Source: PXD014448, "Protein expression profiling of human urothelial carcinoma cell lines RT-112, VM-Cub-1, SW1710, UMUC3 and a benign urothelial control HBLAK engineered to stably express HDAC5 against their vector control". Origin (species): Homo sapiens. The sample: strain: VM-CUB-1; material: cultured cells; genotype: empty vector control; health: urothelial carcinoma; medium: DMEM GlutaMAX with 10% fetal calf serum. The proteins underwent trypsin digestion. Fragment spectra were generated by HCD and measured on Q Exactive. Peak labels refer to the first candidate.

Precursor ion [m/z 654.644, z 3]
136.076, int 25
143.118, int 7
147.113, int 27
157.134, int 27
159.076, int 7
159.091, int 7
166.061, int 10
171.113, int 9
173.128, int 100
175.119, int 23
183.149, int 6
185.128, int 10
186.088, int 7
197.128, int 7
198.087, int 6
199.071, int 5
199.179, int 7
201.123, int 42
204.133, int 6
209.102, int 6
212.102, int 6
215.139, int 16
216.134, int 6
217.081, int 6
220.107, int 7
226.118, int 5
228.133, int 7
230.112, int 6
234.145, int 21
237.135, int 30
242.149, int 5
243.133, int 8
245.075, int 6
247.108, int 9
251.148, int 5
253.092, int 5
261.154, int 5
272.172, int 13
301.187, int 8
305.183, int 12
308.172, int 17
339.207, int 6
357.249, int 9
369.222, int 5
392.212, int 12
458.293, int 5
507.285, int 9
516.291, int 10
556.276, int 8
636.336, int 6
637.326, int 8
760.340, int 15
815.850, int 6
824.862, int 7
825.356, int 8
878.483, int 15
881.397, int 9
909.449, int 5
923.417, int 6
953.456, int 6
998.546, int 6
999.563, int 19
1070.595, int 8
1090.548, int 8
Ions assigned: {"136.076": "immonium Y", "147.113": "y1", "173.128": "a2", "201.123": "b2", "216.134": "y2-H2O", "234.145": "y2", "305.183": "y3", "392.212": "y4", "760.340": "y13++", "815.850": "y14-H2O++", "824.862": "y14++", "825.356": "y14++ 13C", "881.397": "y15++"}
Best candidate: SLLEGQEDH(cam)YNNLSASK (0.45); or other (0.55)
Precursor neutral mass: 1960.910 Da